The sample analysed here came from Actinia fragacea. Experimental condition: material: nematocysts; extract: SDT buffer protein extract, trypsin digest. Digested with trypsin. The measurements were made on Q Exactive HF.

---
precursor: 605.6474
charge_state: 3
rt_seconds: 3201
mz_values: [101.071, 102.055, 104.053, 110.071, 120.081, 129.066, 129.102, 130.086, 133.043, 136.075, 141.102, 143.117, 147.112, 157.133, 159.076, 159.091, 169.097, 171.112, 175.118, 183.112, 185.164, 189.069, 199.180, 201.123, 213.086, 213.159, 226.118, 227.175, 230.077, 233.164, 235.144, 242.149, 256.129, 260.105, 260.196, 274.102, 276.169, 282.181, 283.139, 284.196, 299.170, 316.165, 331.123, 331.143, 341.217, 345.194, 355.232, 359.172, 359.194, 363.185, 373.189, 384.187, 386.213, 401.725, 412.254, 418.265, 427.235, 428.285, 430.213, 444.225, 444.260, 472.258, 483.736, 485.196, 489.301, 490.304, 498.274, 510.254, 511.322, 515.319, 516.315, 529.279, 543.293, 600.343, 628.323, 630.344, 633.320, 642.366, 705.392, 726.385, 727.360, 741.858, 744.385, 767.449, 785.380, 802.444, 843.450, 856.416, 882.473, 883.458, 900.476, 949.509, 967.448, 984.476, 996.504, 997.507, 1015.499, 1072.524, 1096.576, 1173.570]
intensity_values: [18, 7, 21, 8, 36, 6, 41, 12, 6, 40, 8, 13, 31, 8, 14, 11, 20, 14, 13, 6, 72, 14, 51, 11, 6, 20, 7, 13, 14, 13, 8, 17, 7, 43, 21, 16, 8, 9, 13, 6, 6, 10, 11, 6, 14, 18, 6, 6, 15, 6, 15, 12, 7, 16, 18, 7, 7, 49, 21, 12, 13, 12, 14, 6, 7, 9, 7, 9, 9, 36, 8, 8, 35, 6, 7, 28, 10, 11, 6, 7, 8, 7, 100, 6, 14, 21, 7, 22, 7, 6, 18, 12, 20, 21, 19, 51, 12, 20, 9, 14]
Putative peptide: MGAIVAVTGDGVNDSPALK (prob. 0.99)
Modifications: none; Precursor error: -2.2 ppm; Share of listed intensity explained: 43%; Bonds covered: 16 of 18; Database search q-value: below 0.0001; Order taken from the database: M1-G2, P16-A17
Peak annotations:
- 104.053: M immonium
- 129.102: y1-H2O
- 130.086: y1-NH3
- 147.112: y1
- 189.069: b2
- 230.077: int. GDG
- 242.149: int. GAI
- 256.129: int. SPA
- 260.105: b3
- 260.196: y2
- 274.102: int. TGD
- 282.181: int. PAL
- 284.196: int. AIV
- 331.123: int. TGDG
- 341.217: int. GAIV
- 345.194: a4
- 355.232: int. AIVA
- 373.189: b4
- 428.285: y4
- 444.260: a5
- 472.258: b5
- 515.319: y5
- 543.293: b6
- 630.344: y6
- 642.366: b7
- 727.360: y7-NH3
- 744.385: y7
- 843.450: y8
- 882.473: y9-H2O
- 900.476: y9
- 1015.499: y10
- 1072.524: y11
- 1173.570: y12